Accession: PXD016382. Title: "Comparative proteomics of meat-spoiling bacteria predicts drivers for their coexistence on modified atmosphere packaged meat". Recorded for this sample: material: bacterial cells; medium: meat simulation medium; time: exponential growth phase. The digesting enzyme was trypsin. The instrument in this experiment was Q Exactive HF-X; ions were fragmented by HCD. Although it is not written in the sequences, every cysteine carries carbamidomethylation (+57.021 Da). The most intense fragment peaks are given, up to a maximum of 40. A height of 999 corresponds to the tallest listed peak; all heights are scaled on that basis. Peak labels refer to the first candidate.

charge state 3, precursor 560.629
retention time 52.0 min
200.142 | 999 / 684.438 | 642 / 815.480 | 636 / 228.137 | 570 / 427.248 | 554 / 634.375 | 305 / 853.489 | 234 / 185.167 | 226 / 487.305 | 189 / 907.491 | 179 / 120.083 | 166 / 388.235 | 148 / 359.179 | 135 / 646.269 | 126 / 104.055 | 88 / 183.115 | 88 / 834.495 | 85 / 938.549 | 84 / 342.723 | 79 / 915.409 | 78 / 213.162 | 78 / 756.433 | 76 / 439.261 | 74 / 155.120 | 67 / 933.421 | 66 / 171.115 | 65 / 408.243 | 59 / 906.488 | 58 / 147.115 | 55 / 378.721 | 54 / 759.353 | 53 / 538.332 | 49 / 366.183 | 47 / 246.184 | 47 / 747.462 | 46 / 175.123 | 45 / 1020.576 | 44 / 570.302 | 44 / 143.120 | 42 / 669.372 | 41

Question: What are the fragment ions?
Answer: 175.12 [y1], 388.24 [y3], 487.31 [y4], 634.38 [y5], 747.46 [y6], 834.50 [y7], 646.27 [b5], 759.35 [b6], 933.42 [b8], 915.41 [b8-H2O], 104.06 [imm. M], 120.08 [imm. F]

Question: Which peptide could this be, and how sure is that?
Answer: MRDENLSSLFVVNR, 0.99

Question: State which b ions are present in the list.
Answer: b5, b6 and b8.

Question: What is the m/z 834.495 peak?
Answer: The peak at m/z 834.495 is the ion y7, which here means the last 7 residues (SLFVVNR), charge 1+.